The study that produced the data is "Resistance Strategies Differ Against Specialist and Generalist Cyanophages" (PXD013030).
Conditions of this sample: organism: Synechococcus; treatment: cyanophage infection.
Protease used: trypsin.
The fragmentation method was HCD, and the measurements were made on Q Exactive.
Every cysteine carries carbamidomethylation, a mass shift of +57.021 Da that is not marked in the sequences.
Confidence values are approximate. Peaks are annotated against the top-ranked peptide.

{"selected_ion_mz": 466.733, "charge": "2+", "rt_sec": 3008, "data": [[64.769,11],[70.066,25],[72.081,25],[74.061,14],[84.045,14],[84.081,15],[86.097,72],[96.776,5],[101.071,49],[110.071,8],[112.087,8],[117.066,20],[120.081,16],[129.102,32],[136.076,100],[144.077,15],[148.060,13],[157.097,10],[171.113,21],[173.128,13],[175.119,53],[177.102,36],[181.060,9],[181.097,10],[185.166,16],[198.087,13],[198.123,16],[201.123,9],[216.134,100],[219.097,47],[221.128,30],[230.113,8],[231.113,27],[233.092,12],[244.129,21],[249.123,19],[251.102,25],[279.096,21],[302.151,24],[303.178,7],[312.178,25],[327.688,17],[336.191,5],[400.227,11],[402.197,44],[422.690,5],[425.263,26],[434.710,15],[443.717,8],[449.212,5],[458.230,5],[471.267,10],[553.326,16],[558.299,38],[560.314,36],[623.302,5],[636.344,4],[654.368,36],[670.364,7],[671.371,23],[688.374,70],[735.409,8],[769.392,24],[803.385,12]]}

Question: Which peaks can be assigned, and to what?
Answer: y1 +R at 175.119, y2 +H at 312.178, y3 +I at 425.263, y4 +Q at 553.326, y5 +T at 654.368, y5++ at 327.688, y6 +D at 769.392, b2 +YD at 279.096, a2 at 251.102, imm(T) at 74.061, imm(Q-NH3) at 84.045, imm(L/I) at 86.097, imm(Q) at 101.071, imm(H) at 110.071, imm(R-NH3) at 112.087, imm(Y) at 136.076

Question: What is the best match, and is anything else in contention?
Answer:
1) YDTQIHR	0.99

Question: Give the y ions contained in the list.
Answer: y1, y2, y3, y4, y5 and y6.

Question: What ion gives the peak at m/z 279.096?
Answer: m/z 279.096 is due to b2, that is, the first 2 residues (YD), charge 1+.

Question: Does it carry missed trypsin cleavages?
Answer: Zero missed sites.

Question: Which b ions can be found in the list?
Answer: b2.